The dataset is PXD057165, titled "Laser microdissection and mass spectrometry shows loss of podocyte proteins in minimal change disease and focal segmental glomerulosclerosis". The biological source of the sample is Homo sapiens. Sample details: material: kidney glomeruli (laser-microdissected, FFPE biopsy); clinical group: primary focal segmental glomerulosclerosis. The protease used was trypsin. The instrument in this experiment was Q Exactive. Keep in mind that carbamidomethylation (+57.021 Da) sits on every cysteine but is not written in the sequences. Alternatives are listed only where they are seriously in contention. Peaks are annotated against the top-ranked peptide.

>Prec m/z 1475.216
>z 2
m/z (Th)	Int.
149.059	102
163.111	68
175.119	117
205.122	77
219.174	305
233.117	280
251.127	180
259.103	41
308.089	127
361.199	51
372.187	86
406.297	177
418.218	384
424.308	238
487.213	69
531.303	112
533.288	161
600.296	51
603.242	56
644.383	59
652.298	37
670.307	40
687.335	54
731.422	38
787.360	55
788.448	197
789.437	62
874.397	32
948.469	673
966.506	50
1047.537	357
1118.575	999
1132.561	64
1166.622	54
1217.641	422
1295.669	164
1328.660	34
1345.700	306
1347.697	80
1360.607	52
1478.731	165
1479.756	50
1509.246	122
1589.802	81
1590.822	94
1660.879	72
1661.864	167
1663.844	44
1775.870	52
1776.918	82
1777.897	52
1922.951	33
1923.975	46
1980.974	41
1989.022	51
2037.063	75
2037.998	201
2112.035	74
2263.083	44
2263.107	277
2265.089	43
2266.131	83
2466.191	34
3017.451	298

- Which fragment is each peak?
  1118.575 y10
948.469 y8
1217.641 y11
418.218 y3
1047.537 y9
1345.700 y12
2263.107 y21
788.448 y7
175.119 y1
531.303 y4
372.187 b4
1589.802 y14
1660.879 y15
644.383 y5
603.242 int. PEGGFD
687.335 b7
1775.870 y16
1360.607 b14
600.296 b6
361.199 y2
259.103 int. SGN
670.307 b7-NH3
731.422 y6
1328.660 y12-NH3
1922.951 y17

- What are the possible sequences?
  ISGNLDSPEGGFDAIMQVAVCGSLIGWR
Est. probability: 99%

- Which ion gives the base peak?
  The identity of the m/z 1118.575 peak is y10: the last 10 residues (AVCGSLIGWR), charge 1+.